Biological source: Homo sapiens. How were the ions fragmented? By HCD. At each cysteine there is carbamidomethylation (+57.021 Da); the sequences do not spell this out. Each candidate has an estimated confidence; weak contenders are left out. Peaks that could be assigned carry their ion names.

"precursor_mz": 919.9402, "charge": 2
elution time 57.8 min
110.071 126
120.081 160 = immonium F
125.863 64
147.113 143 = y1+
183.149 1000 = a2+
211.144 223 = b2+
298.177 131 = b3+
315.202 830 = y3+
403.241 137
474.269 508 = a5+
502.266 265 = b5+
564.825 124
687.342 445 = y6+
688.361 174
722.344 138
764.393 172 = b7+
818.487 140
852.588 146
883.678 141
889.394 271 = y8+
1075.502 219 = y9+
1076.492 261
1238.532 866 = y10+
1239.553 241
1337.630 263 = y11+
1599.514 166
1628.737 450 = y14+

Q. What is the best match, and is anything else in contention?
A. PLSGFVYWSDWGEPAK
Confidence in the match: 0.99
Not ruled out: none

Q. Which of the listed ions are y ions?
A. y1, y3, y6, y8, y9, y10, y11 and y14.